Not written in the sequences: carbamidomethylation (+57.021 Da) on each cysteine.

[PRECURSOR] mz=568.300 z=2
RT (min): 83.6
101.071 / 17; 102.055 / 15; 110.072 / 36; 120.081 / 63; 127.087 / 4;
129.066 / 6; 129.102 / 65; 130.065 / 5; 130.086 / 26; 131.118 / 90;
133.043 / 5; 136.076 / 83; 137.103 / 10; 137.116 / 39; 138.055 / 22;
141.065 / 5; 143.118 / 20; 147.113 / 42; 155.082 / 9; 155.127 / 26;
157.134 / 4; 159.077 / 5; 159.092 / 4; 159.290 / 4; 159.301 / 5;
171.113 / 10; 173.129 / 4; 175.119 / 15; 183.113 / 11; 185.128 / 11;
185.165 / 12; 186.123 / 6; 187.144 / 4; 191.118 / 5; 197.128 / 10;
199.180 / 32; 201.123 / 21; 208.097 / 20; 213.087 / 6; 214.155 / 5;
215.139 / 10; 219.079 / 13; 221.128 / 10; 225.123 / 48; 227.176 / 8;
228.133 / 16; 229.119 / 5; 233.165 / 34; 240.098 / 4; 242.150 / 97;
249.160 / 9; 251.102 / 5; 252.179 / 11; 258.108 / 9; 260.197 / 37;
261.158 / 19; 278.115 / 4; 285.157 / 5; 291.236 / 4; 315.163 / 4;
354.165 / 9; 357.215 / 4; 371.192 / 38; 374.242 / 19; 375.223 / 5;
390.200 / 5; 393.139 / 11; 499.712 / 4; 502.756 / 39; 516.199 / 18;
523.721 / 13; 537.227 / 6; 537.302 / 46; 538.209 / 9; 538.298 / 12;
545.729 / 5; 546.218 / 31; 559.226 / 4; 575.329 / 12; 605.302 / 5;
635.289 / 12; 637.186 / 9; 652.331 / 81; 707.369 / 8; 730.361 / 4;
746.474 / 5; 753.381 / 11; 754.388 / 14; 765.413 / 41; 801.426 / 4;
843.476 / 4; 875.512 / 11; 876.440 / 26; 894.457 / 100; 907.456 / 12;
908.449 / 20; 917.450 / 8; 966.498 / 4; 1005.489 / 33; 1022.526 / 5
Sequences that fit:
- LQELN[Deamidated]YNLK, 90%
Modified residues: deamidation on N5
Bond coverage: 7 of 8
Protein: Signal transducer and activator of transcription 1-alpha/beta (STAT1, P42224)
Residues the ladder does not order: L1-Q2
Fragment matches: 101.071 (Q immonium) | 102.055 (E immonium) | 129.102 (y1-H2O) | 130.086 (y1-NH3) | 136.076 (Y immonium) | 147.113 (y1) | 201.123 (internal LN[Deamidated]-CO) | 214.155 (a2) | 225.123 (b2-NH3) | 228.133 (internal NL) | 229.119 (internal LN[Deamidated]) | 240.098 (internal QE-H2O) | 242.150 (b2) | 258.108 (internal QE) | 260.197 (y2) | 278.115 (internal YN) | 354.165 (b3-NH3) | 357.215 (y3-NH3) | 371.192 (b3) | 374.242 (y3) | 393.139 (internal N[Deamidated]YN) | 502.756 (y8-H2O^2) | 537.302 (y4) | 652.331 (y5) | 765.413 (y6) | 876.440 (y7-H2O) | 894.457 (y7) | 1005.489 (y8-NH3)

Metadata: Biological source: Homo sapiens. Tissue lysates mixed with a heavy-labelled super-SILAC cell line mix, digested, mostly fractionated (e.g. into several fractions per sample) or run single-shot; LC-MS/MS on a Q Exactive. The enzyme used for digestion was trypsin. Tandem mass spectra were obtained by HCD.